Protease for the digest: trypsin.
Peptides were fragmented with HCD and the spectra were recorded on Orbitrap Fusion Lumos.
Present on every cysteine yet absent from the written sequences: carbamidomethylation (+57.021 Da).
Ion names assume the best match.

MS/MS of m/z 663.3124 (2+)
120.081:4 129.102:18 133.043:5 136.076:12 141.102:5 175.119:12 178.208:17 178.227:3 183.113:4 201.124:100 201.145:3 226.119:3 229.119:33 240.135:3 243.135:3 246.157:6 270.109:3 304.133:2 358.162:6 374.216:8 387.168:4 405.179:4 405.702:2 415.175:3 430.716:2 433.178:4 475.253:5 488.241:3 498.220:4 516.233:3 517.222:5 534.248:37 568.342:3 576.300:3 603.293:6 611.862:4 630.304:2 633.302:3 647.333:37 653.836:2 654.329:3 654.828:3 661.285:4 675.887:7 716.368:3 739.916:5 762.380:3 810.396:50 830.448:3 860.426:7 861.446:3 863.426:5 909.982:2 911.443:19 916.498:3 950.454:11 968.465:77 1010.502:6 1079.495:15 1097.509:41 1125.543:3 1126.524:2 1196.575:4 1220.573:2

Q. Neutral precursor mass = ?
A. By the relation M = (m/z − 1.00728) × 2, M is 1324.610 Da.

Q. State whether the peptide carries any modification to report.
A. No, nothing to report.

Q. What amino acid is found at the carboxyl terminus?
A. Arginine, symbol R.

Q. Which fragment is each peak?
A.
ion	m/z
y1 +R	175.119
y2 +A	246.157
y3 +Q	374.216
y4 +C	534.248
y5 +L	647.333
y6 +Y	810.396
y6++	405.702
y7 +T	911.443
y8 +G	968.465
y9 +E	1097.509
b2 +DL	229.119
b3 +E	358.162
b5 +GT	516.233
y4-NH3	517.222
y5-NH3	630.304
y8-H2O	950.454
y9-H2O	1079.495
b5-H2O	498.220
b6-H2O	661.285
a2	201.124
int LE	243.135
immonium C(cam)	133.043
immonium Y	136.076

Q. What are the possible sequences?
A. {"DLEGTYLCQAR": "99%"}